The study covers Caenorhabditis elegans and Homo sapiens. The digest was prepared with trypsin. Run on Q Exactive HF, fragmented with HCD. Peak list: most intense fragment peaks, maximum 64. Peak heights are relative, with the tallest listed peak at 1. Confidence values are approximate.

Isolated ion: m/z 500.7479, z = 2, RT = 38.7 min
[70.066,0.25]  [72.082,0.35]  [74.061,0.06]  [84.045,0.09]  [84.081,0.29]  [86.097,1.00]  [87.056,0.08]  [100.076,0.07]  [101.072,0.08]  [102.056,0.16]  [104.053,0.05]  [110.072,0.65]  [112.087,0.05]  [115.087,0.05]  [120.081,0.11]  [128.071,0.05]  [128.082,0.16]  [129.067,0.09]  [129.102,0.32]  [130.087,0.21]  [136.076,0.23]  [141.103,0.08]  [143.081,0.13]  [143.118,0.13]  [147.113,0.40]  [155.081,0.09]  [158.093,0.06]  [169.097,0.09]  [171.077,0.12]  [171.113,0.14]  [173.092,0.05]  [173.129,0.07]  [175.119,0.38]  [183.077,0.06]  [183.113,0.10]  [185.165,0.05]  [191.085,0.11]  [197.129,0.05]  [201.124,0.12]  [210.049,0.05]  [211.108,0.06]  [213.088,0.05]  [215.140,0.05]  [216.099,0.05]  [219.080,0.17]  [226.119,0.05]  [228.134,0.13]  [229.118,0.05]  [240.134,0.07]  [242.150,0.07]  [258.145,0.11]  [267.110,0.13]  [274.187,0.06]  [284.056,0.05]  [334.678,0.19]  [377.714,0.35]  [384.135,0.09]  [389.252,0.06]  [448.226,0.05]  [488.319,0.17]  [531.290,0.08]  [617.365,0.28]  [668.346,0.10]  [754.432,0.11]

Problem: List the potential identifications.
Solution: DMHEVITR
Assignment confidence: 95%
Competing matches: none found

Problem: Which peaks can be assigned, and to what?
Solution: 86.10 [Imm-L/I], 110.07 [Imm-H], 175.12 [y(1)], 72.08 [Imm-V], 377.71 [y(6)(2+)], 617.37 [y(5)], 488.32 [y(4)], 219.08 [a(2)], 102.06 [Imm-E], 267.11 [int(HE)], 201.12 [int(EV-CO)], 754.43 [y(6)], 84.05 [Imm-E-H2O], 384.14 [b(3)], 158.09 [y(1)-NH3], 74.06 [Imm-T], 211.11 [int(EV-H2O)], 389.25 [y(3)], 197.13 [int(IT-H2O)], 112.09 [Imm-R-NH3], 229.12 [int(EV)], 104.05 [Imm-M], 215.14 [int(IT)]